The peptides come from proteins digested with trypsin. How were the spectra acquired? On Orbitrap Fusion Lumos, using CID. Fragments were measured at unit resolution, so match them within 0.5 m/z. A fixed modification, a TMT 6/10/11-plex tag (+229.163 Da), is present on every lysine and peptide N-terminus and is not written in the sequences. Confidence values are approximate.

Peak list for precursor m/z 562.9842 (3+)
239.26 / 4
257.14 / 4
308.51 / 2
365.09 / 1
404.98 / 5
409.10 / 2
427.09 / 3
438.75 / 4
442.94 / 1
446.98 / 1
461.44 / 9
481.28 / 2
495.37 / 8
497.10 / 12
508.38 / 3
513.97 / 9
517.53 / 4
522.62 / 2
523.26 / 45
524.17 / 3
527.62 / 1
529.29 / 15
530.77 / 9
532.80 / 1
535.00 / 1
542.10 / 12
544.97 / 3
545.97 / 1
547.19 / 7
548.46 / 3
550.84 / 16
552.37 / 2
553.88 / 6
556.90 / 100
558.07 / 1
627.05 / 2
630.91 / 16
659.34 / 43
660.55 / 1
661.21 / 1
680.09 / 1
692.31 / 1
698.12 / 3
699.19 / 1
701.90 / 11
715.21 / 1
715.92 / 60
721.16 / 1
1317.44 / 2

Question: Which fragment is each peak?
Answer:
- y2, 257.14
- y4, 427.09
- y6, 627.05
- y7, 698.12
- b3^2, 308.51
- b5^2, 438.75
- b6^2, 495.37
- b7^2, 530.77
- b9^2, 630.91
- b10^2, 659.34
- b11^2, 715.92
- b12^3, 523.26
- p-H2O^3, 556.90
- y7 iso1, 699.19

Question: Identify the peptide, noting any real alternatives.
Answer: RTELFIAAEGIHT
How sure: 99%

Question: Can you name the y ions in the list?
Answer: y2, y4, y6 and y7.

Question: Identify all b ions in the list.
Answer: b3, b5, b6, b7, b9, b10, b11 and b12.